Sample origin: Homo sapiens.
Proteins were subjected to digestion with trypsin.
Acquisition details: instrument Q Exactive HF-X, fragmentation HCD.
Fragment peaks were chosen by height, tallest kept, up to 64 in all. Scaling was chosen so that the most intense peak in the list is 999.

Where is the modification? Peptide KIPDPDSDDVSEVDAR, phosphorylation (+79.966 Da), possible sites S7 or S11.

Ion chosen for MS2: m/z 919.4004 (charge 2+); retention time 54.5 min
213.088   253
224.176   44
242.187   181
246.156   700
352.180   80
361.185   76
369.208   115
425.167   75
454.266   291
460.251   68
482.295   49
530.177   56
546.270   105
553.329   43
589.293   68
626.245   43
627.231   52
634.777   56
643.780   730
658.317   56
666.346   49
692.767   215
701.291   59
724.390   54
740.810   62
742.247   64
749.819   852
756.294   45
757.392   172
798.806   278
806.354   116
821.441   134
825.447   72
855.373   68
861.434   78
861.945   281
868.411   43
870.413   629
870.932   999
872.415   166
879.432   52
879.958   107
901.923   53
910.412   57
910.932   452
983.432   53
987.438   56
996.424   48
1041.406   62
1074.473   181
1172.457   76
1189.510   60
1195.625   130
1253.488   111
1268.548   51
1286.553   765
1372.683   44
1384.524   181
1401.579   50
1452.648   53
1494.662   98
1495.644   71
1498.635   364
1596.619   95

Localization to S11 is in line with y6+ at 756.294, b8+ at 868.411 and b9+ at 983.432; localization to S7 is not. S11 is the modified position, so the peptide reads KIPDPDSDDVS[Phospho]EVDAR.

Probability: 0.99
Marked peaks: int PD at 213.088 | b2-H2O+ at 224.176 | b2+ at 242.187 | y2+ at 246.156 | y3+ at 361.185 | int PDPD at 425.167 | b4+ at 454.266 | y4+ at 460.251 | int PDSDD at 530.177 | y5+ at 589.293 | int PDPDSD at 627.231 | y12-H3PO4++ at 643.780 | y6-H3PO4+ at 658.317 | b6+ at 666.346 | y12++ at 692.767 | y13-H3PO4++ at 701.291 | y14-H3PO4++ at 749.819 | y6+ at 756.294 | y7-H3PO4+ at 757.392 | y14++ at 798.806 | y15-H3PO4++ at 806.354 | b8+ at 868.411 | p-H3PO4++ at 870.413 | y8-H3PO4+ at 872.415 | b9+ at 983.432 | y9-H3PO4+ at 987.438 | y10-H3PO4+ at 1074.473 | y10+ at 1172.457 | y11-H3PO4+ at 1189.510 | y12-H3PO4+ at 1286.553 | y12+ at 1384.524 | y13-H3PO4+ at 1401.579 | b14-H3PO4+ at 1494.662 | y14-H3PO4+ at 1498.635 | y14+ at 1596.619